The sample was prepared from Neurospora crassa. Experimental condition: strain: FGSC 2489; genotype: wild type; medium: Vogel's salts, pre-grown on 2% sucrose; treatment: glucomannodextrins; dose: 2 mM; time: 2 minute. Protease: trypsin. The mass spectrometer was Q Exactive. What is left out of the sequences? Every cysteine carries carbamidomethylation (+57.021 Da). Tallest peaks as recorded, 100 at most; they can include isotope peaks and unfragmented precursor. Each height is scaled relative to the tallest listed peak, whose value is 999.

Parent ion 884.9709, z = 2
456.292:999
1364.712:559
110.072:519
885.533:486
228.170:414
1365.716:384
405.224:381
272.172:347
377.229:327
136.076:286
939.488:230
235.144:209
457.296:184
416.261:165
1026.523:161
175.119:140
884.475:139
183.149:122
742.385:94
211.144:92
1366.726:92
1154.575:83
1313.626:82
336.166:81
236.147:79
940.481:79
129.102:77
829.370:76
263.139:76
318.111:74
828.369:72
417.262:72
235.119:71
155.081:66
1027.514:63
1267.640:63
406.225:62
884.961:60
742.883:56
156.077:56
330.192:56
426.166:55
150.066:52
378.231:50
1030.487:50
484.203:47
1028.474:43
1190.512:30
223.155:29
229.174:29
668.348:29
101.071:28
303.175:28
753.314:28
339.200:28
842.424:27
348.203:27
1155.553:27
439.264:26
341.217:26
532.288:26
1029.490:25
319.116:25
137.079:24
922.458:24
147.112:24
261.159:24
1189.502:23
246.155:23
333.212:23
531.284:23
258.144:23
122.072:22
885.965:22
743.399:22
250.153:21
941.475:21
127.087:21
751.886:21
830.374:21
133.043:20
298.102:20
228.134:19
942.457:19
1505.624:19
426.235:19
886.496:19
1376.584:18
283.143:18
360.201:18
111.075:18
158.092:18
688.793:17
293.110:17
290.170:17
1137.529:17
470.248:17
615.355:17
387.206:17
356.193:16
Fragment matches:
y1 +R: 175.119
y2 +A: 246.155
y4 +PI: 456.292
y8: 842.424
y9 +P: 939.488
y9^2: 470.248
y10 +S: 1026.523
y11 +Q: 1154.575
y13 +PI: 1364.712
b2 +GP: 155.081
b4 +LH: 405.224
b6 +PI: 615.355
b13: 1313.626
y1-NH3: 158.092
y4-NH3: 439.264
y9-NH3: 922.458
y14-H2O^2: 742.385
b3-H2O: 250.153
b4-H2O: 387.206
a2: 127.087
a4: 377.229
internal PL-CO: 183.149
internal PL: 211.144
internal HP: 235.119
internal PIQ: 339.200
internal PLH: 348.203
internal PIQS: 426.235
internal PPSSD: 484.203
imm Q: 101.071
imm H: 110.072
imm H iso1: 111.075
a4 iso1: 378.231
b4 iso1: 406.225
y4 iso1: 457.296
y14-H2O^2 iso1: 742.883
y13 iso1: 1365.716
y13 iso2: 1366.726
Ranked matches:
1. GPLHPIQSPPSSDPIAR	99%
Modifications: none | Chemical formula: C78H125N23O24 | Monoisotopic mass: 1767.9268 Da | Error: +0.3 ppm | Explained intensity: 56% | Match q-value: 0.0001 | Protein: Large ribosomal subunit protein uL5m (mrpl7, Q1K6P0) | Position in protein: 97-113 | Organism: Neurospora crassa